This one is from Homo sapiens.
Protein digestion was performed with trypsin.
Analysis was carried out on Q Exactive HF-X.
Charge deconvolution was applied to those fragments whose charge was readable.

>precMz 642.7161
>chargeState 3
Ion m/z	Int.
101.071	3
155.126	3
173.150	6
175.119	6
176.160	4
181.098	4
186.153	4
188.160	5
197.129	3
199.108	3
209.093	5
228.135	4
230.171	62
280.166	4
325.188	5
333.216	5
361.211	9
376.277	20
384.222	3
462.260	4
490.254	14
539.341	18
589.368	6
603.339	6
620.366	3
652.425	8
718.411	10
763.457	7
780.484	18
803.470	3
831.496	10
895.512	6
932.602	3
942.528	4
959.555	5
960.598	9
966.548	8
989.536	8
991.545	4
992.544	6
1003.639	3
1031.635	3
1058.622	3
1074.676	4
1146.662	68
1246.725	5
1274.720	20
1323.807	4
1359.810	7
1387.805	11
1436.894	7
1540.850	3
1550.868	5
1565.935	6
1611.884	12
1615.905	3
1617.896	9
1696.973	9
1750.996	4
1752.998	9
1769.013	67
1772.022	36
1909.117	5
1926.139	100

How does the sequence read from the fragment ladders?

The 3+ precursor at m/z 642.7161 corresponds to a neutral mass of 1925.126 Da.

Take water plus a proton (19.018) as the start and read the y series from the C-terminus:
y1 376.277: +357.259 = K(+229.16)
y2 539.341: +163.064 = Y
y3 652.425: +113.084 = L/I
y4 780.484: +128.059 = Q
y5 895.512: +115.028 = D
y6 966.548: +71.036 = A
y7 1323.807: +357.259 = K(+229.16)
y8 1436.894: +113.087 = L/I
y9 1565.935: +129.041 = E
Spacing between the final y ion and MH+: 360.20 = M with the terminal +229.16

We read the b series from the N-terminus, starting from a proton (1.007):
b1 361.211: +360.204 = M with the terminal +229.16
b2 490.254: +129.043 = E
b3 603.339: +113.085 = L/I
b4 960.598: +357.259 = K(+229.16)
b5 1031.635: +71.037 = A
b6 1146.662: +115.027 = D
b7 1274.720: +128.058 = Q
b8 1387.805: +113.085 = L/I
b9 1550.868: +163.063 = Y
Step from the final b ion to the whole peptide (MH+ - H2O): 357.26 = K(+229.16)

This spectrum was matched to [TMT6plex]-MELK[TMT6plex]ADQLYK[TMT6plex], which has a computed mass of 1925.126 Da. The mass differences alone cannot distinguish L from I.

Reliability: 99%
Peak identities:
  1926.14 parent
  1146.66 b6
  230.17 tag ion
  1274.72 b7
  376.28 y1
  539.34 y2
  780.48 y4
  490.25 b2
  1387.81 b8
  361.21 b1
  960.60 b4
  652.43 y3
  966.55 y6
  1436.89 y8
  1359.81 a8
  763.46 y4-NH3
  603.34 b3
  1565.94 y9
  895.51 y5
  333.22 a1
  1550.87 b9
  1246.73 a7
  1323.81 y7
  462.26 a2
  1031.64 b5
  1003.64 a5
  932.60 a4
  101.07 immonium Q